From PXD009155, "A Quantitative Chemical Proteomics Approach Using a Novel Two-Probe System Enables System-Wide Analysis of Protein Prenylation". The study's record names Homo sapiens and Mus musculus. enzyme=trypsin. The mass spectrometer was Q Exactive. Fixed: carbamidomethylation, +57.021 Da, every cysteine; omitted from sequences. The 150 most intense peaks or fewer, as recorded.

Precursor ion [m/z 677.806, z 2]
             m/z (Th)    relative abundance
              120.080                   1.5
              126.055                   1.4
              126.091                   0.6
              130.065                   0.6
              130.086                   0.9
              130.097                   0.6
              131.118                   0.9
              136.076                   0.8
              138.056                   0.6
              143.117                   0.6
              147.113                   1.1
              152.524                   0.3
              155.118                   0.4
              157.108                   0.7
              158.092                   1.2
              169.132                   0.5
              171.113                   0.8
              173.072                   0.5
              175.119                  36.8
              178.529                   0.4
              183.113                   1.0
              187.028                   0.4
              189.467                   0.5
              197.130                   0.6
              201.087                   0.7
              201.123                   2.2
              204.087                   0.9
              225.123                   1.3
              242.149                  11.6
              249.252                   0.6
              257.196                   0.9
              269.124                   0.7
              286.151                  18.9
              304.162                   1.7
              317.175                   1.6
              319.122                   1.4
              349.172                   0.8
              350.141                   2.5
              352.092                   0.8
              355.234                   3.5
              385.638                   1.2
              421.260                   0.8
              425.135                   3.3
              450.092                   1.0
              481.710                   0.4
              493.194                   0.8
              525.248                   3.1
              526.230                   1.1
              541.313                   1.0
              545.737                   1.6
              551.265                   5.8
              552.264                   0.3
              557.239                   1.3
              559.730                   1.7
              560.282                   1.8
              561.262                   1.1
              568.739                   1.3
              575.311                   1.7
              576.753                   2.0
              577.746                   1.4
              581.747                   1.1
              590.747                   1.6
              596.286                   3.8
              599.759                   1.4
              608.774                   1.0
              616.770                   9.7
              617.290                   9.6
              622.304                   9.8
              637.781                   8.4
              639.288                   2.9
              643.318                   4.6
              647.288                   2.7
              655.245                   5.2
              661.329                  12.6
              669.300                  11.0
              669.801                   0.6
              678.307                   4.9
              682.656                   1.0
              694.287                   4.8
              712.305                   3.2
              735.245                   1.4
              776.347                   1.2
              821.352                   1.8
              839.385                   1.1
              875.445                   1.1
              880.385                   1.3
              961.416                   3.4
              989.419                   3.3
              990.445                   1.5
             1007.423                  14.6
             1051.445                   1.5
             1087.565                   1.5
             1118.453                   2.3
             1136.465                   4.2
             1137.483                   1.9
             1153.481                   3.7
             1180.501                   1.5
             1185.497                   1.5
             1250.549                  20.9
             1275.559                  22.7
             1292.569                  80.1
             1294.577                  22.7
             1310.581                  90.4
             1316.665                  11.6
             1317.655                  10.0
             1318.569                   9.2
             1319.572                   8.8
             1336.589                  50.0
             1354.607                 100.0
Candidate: LQIWDTAGQER plus a calcium ion in place of two protons (+37.947 Da), site not determined, 65% / LQLWDTAGQER and a calcium ion in place of two protons (+37.947 Da), position not fixed by the fragments, 20% / IQLWDTAGQER + a calcium ion in place of two protons (+37.947 Da) (site open), 5%
Observed mass: 1353.597 Da
Peak identities for the leading candidate:
- 157.108: y1-H2O
- 158.092: y1-NH3
- 175.119: y1
- 225.123: b2-NH3
- 242.149: b2
- 286.151: y2-H2O
- 304.162: y2
- 355.234: b3
- 541.313: b4
- 557.239: y9++
- 560.282: y5
- 643.318: y6-H2O
- 661.329: y6
- 669.300: prec-NH3++
- 669.801: prec-NH3++ 13C
- 694.287: b5
- 1051.445: b9
- 1180.501: b10
- 1354.607: prec